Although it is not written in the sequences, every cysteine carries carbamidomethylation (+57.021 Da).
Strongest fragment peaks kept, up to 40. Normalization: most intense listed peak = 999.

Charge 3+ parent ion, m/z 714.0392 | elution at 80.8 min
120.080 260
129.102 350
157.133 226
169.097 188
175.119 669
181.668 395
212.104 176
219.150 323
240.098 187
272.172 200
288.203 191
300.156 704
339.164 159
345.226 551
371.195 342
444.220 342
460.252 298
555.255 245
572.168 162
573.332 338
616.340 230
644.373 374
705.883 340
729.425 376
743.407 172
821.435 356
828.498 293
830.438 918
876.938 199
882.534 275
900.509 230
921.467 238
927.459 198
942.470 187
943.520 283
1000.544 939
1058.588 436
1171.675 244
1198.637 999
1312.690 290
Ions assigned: [(175.119, "y1"), (345.226, "y3"), (460.252, "y4"), (573.332, "y5"), (644.373, "y6"), (830.438, "y8"), (943.520, "y9"), (1000.544, "y10"), (1198.637, "y12"), (1312.690, "y13"), (821.435, "y17^2"), (300.156, "b3"), (371.195, "b4"), (942.470, "b10"), (212.104, "internal NP")]
Peptide call: ADLAQGSGKNPTGIDAALDAVR [very high, 99%]
Modifications: none
Elemental formula: C89H150N28O33
Explained intensity: 53%
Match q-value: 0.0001
From protein: Alanine--tRNA ligase (alaS, P9WFW7)
Measured neutral mass: 2139.096 Da
Further peaks fit a co-eluting peptide: QEITEVIALQER/2 at m/z 714.89, with y5 616.340, y6 729.425, y7 828.498, y9 1058.588, y10 1171.675

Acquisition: Sample origin: Mycobacterium tuberculosis H37Rv. Digestion of the proteins employed trypsin. Data acquired on Orbitrap Eclipse.